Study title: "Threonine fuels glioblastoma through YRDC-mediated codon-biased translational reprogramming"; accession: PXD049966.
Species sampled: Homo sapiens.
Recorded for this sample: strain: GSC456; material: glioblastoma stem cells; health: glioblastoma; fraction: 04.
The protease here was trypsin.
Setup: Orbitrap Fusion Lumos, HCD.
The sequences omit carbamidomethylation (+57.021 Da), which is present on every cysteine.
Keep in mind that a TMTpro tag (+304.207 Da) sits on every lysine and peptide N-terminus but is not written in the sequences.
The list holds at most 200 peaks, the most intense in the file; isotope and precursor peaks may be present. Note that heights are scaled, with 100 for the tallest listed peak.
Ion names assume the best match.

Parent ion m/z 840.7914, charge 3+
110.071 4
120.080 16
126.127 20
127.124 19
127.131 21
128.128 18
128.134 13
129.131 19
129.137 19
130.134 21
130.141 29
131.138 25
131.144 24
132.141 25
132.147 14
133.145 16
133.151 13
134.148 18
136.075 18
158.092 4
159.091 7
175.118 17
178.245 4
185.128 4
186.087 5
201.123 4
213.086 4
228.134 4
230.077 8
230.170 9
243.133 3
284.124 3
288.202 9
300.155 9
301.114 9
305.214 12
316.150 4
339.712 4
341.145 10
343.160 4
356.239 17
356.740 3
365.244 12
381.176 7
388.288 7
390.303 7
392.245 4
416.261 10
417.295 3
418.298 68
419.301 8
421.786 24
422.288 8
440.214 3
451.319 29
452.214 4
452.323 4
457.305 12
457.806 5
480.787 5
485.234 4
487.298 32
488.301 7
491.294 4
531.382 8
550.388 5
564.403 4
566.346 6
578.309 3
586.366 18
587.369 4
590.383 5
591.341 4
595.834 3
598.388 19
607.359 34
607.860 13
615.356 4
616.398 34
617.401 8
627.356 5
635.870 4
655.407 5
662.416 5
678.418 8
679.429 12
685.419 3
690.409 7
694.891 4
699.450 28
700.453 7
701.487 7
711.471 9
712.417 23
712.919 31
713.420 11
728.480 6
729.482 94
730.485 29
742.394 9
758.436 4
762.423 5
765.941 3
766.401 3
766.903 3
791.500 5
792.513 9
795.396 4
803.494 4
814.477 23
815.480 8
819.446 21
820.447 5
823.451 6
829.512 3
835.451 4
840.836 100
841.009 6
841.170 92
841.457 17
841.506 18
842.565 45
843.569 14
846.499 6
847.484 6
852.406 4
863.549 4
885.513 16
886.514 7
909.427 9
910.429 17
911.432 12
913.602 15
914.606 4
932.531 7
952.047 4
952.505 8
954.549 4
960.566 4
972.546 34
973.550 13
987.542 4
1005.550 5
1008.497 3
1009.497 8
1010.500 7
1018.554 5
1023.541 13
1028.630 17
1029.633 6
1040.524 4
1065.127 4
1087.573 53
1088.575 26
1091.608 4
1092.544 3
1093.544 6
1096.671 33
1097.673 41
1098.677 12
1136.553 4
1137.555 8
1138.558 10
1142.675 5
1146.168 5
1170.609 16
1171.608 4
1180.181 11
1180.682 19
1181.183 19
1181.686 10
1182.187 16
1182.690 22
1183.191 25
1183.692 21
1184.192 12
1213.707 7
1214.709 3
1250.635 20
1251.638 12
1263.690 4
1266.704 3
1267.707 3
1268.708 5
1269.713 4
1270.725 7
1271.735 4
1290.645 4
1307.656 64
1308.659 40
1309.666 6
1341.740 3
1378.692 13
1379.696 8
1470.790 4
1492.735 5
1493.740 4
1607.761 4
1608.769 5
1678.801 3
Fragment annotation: 126.127 (reporter ion), 127.124 (reporter ion), 127.131 (reporter ion), 128.128 (reporter ion), 128.134 (reporter ion), 129.131 (reporter ion), 129.137 (reporter ion), 130.134 (reporter ion), 130.141 (reporter ion), 131.138 (reporter ion), 131.144 (reporter ion), 132.141 (reporter ion), 132.147 (reporter ion), 133.145 (reporter ion), 133.151 (reporter ion), 134.148 (reporter ion), 136.075 (immonium Y), 158.092 (y1-NH3), 175.118 (y1), 185.128 (int(IA)), 186.087 (int(NA)), 230.077 (int(DN)), 288.202 (y2), 300.155 (int(IAD)), 301.114 (int(ADN)), 305.214 (whole tag), 390.303 (a1), 416.261 (y3), 418.298 (b1), 419.301 (b1 iso1), 487.298 (y4), 488.301 (y4 iso1), 586.366 (y5), 587.369 (y5 iso1), 598.388 (b3-H2O), 616.398 (b3), 617.401 (b3 iso1), 699.450 (y6), 700.453 (y6 iso1), 701.487 (a4), 711.471 (b4-H2O), 729.482 (b4), 730.485 (b4 iso1), 814.477 (y7), 815.480 (y7 iso1), 842.565 (b5), 843.569 (b5 iso1), 885.513 (y8), 886.514 (y8 iso1), 913.602 (b6), 914.606 (b6 iso1), 972.546 (y9), 973.550 (y9 iso1), 1028.630 (b7), 1029.633 (b7 iso1), 1087.573 (y10), 1088.575 (y10 iso1), 1142.675 (b8), 1213.707 (b9), 1214.709 (b9 iso1), 1250.635 (y11), 1251.638 (y11 iso1), 1270.725 (b10), 1271.735 (b10 iso1), 1307.656 (y12), 1308.659 (y12 iso1), 1309.666 (y12 iso2), 1378.692 (y13), 1379.696 (y13 iso1), 1492.735 (y14), 1493.740 (y14 iso1), 1607.761 (y15), 1608.769 (y15 iso1), 1678.801 (y16)
Top hit: LPTIIADNAGYDSADLVAQLR [near certain]
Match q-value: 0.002; From protein: T-complex protein 1 subunit beta (CCT2, P78371); Protein positions: 446-466; Taxon: Homo sapiens; Cleavage: one end was not made by the enzyme; Residues whose order the peaks leave open: P2-T3